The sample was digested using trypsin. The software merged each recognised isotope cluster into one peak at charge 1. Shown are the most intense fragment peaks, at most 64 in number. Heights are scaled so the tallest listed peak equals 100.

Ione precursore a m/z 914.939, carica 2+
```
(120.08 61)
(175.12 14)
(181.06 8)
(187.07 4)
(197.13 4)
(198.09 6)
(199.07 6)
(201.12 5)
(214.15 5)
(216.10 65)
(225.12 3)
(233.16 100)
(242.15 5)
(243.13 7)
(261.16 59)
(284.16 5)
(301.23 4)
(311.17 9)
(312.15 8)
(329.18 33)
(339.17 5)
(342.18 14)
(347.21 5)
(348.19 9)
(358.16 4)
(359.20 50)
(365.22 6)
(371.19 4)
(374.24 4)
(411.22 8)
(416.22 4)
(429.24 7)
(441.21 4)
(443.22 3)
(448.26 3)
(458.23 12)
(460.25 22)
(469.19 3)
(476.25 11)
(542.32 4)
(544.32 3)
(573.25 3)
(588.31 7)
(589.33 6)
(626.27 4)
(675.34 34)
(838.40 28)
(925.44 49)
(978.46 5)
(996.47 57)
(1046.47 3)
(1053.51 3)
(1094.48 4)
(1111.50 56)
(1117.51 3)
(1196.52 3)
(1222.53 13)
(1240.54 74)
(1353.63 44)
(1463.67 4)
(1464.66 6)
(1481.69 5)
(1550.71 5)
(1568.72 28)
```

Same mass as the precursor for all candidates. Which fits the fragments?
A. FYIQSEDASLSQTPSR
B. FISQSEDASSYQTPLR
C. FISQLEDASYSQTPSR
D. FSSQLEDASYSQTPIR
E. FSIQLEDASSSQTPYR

Choose C, FISQLEDASYSQTPSR. Ion matches (b and y): 5 for A, 7 for B, 17 for C, 2 for D and 11 for E.

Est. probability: 0.99
Matched peaks: y1 175.12, y3 359.20, y4 460.25, y5 588.31, y6 675.34, y7 838.40, y8 925.44, y9 996.47, y10 1111.50, y11 1240.54, y12 1353.63, y13 1481.69, y14 1568.72, b2 261.16, b3 348.19, b4 476.25, b5 589.33, y3-NH3 342.18, y4-NH3 443.22, y9-H2O 978.46, y10-NH3 1094.48, y11-H2O 1222.53, y13-H2O 1463.67, y13-NH3 1464.66, b14-NH3 1550.71, a2 233.16, a4 448.26, DA internal 187.07, SQ-H2O internal 198.09, IS internal 201.12, QL-CO internal 214.15, SQ internal 216.10, LE-H2O internal 225.12, QL internal 242.15, LE internal 243.13, ISQ-H2O internal 311.17, ISQ internal 329.18, LED internal 358.16, QLE internal 371.19, imm(F) 120.08